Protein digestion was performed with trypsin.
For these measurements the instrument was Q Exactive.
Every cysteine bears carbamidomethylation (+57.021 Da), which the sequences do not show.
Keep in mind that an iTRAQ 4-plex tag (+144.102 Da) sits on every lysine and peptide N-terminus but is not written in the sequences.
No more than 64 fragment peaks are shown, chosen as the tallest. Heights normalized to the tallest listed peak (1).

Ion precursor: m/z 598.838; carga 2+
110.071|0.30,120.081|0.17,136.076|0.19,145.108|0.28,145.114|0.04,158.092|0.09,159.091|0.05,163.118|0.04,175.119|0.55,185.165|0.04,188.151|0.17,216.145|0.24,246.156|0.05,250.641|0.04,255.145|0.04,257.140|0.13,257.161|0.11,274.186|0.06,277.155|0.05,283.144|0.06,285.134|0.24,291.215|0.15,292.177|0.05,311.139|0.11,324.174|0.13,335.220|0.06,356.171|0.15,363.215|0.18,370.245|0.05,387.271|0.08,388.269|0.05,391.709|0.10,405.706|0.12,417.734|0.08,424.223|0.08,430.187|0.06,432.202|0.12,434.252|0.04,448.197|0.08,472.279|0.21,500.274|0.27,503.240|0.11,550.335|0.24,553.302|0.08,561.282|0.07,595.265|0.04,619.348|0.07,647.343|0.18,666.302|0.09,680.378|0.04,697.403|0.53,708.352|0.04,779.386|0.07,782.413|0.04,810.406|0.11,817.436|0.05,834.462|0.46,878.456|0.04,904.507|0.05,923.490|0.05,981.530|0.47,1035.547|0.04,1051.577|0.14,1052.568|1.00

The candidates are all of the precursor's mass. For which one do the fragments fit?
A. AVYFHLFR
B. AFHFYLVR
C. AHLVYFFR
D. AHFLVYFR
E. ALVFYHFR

The answer is B. The matched b and y ions number 3 for A, 16 for B, 3 for C, 5 for D and 3 for E.

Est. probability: 0.99
Ion assignments: {"110.071": "imm. H", "120.081": "imm. F", "136.076": "imm. Y", "145.108": "tag ion", "158.092": "y1-NH3", "175.119": "y1", "188.151": "a1", "216.145": "b1", "257.140": "int(FH-CO)", "257.161": "y2-NH3", "274.186": "y2", "277.155": "int(YL)", "283.144": "int(FY-CO)", "285.134": "int(FH)", "311.139": "int(FY)", "324.174": "b4++", "335.220": "a2", "363.215": "b2", "370.245": "y3-NH3", "387.271": "y3", "405.706": "b5++", "417.734": "y6++", "424.223": "int(FYL)", "432.202": "int(FHF)", "448.197": "int(HFY)", "472.279": "a3", "500.274": "b3", "550.335": "y4", "561.282": "int(HFYL)", "595.265": "int(FHFY)", "619.348": "a4", "647.343": "b4", "680.378": "y5-NH3", "697.403": "y5", "782.413": "a5", "810.406": "b5", "817.436": "y6-NH3", "834.462": "y6", "923.490": "b6", "981.530": "y7"}